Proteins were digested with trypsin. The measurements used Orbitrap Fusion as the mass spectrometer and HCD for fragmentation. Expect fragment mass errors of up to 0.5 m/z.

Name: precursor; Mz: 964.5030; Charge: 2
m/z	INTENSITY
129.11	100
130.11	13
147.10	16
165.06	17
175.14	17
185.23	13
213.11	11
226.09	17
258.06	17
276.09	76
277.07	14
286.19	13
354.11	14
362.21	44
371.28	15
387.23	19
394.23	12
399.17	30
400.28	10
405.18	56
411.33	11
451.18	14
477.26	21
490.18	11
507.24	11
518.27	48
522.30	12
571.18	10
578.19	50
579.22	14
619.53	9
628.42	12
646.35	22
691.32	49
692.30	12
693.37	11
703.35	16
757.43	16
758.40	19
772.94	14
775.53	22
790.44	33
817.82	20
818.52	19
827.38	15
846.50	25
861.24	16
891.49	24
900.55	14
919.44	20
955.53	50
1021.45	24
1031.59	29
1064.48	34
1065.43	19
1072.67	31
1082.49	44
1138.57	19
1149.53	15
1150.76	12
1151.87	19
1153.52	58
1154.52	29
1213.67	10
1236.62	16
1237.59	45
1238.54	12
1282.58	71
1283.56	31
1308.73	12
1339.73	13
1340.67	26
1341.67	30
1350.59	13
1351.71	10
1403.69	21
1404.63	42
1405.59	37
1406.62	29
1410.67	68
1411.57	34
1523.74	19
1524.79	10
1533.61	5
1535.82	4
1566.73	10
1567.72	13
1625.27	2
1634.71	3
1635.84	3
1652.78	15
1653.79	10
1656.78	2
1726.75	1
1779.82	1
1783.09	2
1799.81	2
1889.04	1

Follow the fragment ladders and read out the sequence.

Precursor at m/z 964.5030 and 2+, hence neutral mass 1926.991 Da.

y ions: C-terminus first, starting mass water plus a proton (19.018):
y1 147.10: +128.08 = K/Q
y3 362.21: +215.11 = maybe K/Q + S, or N + T; order not shown
y4 477.26: +115.05 = D
y5 578.19: +100.93 = T
y6 691.32: +113.13 = L/I
y7 790.44: +99.12 = V
y8 919.44: +129.00 = E
y9 1082.49: +163.05 = Y
y10 1153.52: +71.03 = A
y11 1282.58: +129.06 = E
y12 1410.67: +128.09 = K/Q
y13 1523.74: +113.07 = L/I
y14 1652.78: +129.04 = E
Gap between the last y ion and the whole peptide (MH+): 275.22 = maybe F + K/Q, or K/Q + M(+15.99); order not shown

Start at 1.007 (a proton) and follow the b series from the N-terminus:
b2 276.09: +275.08 = maybe F + K/Q, or K/Q + M(+15.99); order not shown
b3 405.18: +129.09 = E
b4 518.27: +113.09 = L/I
b5 646.35: +128.08 = K/Q
b6 775.53: +129.18 = E
b7 846.50: +70.97 = A
b9 1138.57: +292.07 = maybe E + Y; order not shown
b10 1237.59: +99.02 = V
b11 1350.59: +113.00 = L/I
b13 1566.73: +216.14 = maybe C + L/I, or D + T, or E + S; order not shown
Final b -> MH+ less water: 343.26 = unidentified residues

What the steps support is <275.08>EL(K/Q)EAYEVLTD<215.11>(K/Q); they leave the rest open. L = Leu or Ile.

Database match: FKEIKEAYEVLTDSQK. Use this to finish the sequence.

275.08 = FK (calculated 275.163)
215.11 = SQ (calculated 215.091)
The whole peptide comes to 1926.994 Da, against 1926.991 measured.

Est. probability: 0.99
Marked peaks: y1-H2O at 129.11; y1 at 147.10; y2-NH3 or b2-H2O at 258.06; b2 at 276.09; y3 at 362.21; b3-H2O at 387.23; b3 at 405.18; y4 at 477.26; a4 at 490.18; b4 at 518.27; y5 at 578.19; y5+i at 579.22; b10²⁺ at 619.53; b5-H2O at 628.42; b5 at 646.35; y6 at 691.32; y6+i at 692.30; b6-H2O at 757.43; b6-NH3 at 758.40; b6 at 775.53; y7 at 790.44; b14²⁺ or y14²⁺ at 827.38; b7 at 846.50; y8 at 919.44; precursor-H2O²⁺ at 955.53; y9 at 1082.49; b9 at 1138.57; y10 at 1153.52; y10+i at 1154.52; b10 at 1237.59; b10+i at 1238.54; y11 at 1282.58; y11+i at 1283.56; b11 at 1350.59; b11+i at 1351.71; y12 at 1410.67; y12+i at 1411.57; y13 at 1523.74; y13+i at 1524.79; b13 at 1566.73; y14-H2O at 1634.71; y14 at 1652.78